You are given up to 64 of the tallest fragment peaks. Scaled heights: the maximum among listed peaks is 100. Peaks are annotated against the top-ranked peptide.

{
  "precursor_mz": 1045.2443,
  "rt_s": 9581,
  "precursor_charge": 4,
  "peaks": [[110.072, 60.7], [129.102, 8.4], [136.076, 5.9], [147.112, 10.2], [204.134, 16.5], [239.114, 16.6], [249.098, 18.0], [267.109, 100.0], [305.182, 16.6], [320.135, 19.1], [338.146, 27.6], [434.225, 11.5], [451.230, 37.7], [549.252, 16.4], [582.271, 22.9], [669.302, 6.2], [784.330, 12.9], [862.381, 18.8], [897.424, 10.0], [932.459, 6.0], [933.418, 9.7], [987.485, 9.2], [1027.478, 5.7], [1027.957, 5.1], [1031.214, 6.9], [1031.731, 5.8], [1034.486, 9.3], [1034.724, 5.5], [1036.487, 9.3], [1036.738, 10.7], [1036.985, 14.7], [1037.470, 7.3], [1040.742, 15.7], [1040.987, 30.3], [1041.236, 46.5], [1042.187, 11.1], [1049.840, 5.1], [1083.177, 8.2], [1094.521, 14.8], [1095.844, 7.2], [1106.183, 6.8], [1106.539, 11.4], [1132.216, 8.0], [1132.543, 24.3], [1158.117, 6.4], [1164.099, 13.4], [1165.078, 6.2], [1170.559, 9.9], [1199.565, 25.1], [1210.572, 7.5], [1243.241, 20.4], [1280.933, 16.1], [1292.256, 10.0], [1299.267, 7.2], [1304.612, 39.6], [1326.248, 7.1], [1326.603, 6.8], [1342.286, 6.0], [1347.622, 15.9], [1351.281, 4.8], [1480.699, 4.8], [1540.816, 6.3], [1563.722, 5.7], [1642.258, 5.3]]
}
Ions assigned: y_1 +K at 147.112; y_2 +G at 204.134; y_3 +T at 305.182; y_4 +E at 434.225; y_5 +D at 549.252; y_8 +PTD at 862.381; y_9 +A at 933.418; y_27++ at 1480.699; y_27+++ at 987.485; y_30+++ +SAY at 1094.521; y_31+++ +L at 1132.216; y_32+++ +D at 1170.559; y_33+++ +S at 1199.565; y_34+++ +M at 1243.241; y_35+++ +L at 1280.933; y_36+++ +A at 1304.612; y_37+++ +E at 1347.622; b_2 +HE at 267.109; b_3 +A at 338.146; b_4 +L at 451.230; b_5 +M at 582.271; b_6 +S at 669.302; b_7 +D at 784.330; b_33+++ at 1210.572; y_1-H2O at 129.102; b_2-H2O at 249.098; b_3-H2O at 320.135; b_10-H2O at 1037.470; a_2 at 239.114; p-H2O++++ at 1040.742; p-NH3++++ at 1040.987; immonium H at 110.072; immonium Y at 136.076; p-NH3++++ iso1 at 1041.236; y_31+++ iso1 at 1132.543
Best candidate: HEALMSDLSAYGSSIQALREQAQSC(cam)RQQVAPTDDETGK (prob. 90%)
Modifications: carbamidomethylation on C25 | Error: +1.0 ppm | Explained intensity: 77% | Bonds covered: 16 of 37 | Protein: Spectrin alpha chain, non-erythrocytic 1 (SPTAN1, Q13813) | Protein positions: 932-969 | Order not fixed by the main ion series: S9-Y11, G12-V29, P31-D33

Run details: Taxon: Homo sapiens. Recorded for this sample: method: Q Exactive, LC-MS/MS. The protease used was trypsin. Fragmentation method: HCD.